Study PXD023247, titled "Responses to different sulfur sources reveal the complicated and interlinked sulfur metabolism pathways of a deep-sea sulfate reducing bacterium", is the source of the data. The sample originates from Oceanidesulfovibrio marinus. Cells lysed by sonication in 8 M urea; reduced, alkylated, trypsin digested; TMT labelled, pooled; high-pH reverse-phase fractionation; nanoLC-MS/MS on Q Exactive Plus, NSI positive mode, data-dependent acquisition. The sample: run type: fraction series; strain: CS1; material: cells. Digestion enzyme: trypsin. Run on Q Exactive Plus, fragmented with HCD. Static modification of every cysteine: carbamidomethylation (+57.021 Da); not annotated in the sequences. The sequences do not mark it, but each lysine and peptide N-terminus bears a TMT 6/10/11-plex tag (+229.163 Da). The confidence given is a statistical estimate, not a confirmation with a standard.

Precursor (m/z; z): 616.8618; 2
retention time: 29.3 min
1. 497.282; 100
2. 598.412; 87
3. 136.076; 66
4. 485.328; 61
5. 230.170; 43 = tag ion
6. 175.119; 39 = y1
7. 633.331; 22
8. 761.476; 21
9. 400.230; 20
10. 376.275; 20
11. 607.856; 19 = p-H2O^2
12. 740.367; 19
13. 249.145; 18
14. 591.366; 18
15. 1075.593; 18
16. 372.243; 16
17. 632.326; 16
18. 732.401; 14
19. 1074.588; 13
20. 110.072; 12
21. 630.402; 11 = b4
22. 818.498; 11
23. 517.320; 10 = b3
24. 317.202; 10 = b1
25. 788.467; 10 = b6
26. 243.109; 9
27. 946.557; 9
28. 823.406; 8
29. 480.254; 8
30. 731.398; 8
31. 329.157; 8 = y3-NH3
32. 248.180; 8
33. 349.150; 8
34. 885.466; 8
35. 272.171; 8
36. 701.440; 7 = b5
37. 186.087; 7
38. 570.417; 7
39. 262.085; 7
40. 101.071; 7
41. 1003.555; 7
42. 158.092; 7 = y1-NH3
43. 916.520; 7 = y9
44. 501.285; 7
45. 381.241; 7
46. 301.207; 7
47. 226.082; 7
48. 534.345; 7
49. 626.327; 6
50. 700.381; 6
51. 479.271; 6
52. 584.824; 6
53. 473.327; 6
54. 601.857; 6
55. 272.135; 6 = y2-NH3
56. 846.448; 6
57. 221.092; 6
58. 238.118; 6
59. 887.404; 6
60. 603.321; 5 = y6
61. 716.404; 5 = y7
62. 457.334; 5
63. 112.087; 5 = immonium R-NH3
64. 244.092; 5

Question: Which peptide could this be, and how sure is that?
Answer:
* SSLLASVGNR: 0.99

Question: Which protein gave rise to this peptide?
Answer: Isoleucine--tRNA ligase (ileS, A0A6P1ZMJ1), residues 585 to 594.

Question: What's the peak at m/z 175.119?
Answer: What appears at m/z 175.119 is y1, namely the last residue (R), charge 1+.

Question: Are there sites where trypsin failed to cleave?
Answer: Zero.